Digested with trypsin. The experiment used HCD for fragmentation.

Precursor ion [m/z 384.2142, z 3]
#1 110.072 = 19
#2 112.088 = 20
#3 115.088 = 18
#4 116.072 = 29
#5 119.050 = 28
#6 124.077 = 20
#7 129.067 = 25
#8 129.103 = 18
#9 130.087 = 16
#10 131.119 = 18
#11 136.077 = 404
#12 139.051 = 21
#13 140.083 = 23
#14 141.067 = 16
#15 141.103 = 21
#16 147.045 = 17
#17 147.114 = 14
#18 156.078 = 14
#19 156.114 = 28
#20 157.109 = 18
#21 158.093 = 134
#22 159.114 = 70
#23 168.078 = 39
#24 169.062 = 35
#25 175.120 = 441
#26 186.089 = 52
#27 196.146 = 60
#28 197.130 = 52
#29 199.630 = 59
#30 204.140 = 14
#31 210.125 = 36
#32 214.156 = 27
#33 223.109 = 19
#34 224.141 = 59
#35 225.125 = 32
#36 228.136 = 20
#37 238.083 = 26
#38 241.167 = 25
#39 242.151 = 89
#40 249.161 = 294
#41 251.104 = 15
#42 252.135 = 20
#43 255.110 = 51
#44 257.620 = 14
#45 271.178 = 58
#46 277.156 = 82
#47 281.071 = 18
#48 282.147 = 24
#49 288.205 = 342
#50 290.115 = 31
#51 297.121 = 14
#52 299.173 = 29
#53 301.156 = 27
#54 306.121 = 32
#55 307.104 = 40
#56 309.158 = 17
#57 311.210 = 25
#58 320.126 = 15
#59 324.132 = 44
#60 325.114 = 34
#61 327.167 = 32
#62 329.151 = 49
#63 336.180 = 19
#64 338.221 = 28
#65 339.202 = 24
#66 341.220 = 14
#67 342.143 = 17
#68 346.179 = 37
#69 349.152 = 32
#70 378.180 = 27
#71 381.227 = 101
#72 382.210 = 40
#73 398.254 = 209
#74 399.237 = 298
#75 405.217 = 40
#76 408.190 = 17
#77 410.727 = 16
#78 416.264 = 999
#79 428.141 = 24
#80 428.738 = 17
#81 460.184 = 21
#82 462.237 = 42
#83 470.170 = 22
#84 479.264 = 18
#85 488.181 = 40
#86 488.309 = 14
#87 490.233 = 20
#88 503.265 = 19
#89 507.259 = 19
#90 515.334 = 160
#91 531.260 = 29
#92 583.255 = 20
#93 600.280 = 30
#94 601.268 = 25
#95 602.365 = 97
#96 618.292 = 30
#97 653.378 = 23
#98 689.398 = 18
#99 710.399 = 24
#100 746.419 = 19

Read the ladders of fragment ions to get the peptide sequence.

From precursor m/z 384.2142 and charge 3+, the neutral mass comes to 1149.621 Da.

From the C-terminus, the y series, with water plus one proton (19.018) as its origin:
y1 175.120: +156.102 = R
y2 288.205: +113.085 = L/I
y3 416.264: +128.059 = Q
y4 515.334: +99.070 = V
y5 602.365: +87.031 = S
y6 689.398: +87.033 = S
y7 746.419: +57.021 = G
Step from the final y ion to the whole peptide (MH+): 404.21 = a gap of unknown composition

Reading the b ions from the N-terminus, with a proton (1.007) as the start:
b2 277.156: +276.149 = a gap consistent with L/I + Y
b3 405.217: +128.061 = Q
b4 462.237: +57.020 = G

Result: <276.149>QGSSVQLR, incomplete where a mass is shown. Each L may be isoleucine.

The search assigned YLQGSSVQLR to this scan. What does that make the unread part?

276.149 Da is YL, whose residues add up to 276.147.
The peptide's calculated mass is 1149.614 Da.

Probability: 99%
Peak identities: 112.088 Imm-R-NH3, 136.077 Imm-Y, 157.109 y1-H2O, 158.093 y1-NH3, 175.120 y1, 186.089 int(QG), 214.156 int(LQ-CO), 228.136 int(VQ), 242.151 int(LQ), 249.161 a2, 271.178 y2-NH3, 277.156 b2, 288.205 y2, 299.173 int(LQG), 341.220 int(VQL), 398.254 y3-H2O, 399.237 y3-NH3, 405.217 b3, 416.264 y3, 428.738 y8-H2O 2+, 462.237 b4, 515.334 y4, 531.260 b5-H2O, 602.365 y5, 618.292 b6-H2O, 689.398 y6, 746.419 y7